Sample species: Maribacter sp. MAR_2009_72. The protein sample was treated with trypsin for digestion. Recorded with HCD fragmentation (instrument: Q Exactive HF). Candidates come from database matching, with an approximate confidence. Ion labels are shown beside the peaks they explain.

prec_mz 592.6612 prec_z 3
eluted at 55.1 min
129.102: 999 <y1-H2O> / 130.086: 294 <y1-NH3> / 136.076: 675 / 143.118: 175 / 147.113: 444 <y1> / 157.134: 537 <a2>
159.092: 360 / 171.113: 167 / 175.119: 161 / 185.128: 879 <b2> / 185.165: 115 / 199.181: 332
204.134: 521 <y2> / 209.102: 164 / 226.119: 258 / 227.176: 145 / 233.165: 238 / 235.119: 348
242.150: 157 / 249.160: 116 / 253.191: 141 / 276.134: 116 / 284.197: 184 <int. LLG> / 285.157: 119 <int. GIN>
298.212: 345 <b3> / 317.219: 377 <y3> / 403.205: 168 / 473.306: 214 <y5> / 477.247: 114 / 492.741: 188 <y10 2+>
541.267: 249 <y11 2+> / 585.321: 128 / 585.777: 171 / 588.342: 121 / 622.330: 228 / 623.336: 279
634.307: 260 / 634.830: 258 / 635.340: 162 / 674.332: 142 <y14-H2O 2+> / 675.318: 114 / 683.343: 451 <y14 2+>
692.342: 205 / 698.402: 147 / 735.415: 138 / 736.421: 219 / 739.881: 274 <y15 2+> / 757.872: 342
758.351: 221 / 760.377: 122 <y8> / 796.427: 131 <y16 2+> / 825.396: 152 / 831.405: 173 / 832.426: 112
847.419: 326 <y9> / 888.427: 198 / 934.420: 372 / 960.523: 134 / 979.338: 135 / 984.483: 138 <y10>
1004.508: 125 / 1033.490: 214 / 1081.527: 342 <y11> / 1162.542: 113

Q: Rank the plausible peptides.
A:
1. IALLGINPHSGDN(deam)GVIGK, confident, 98%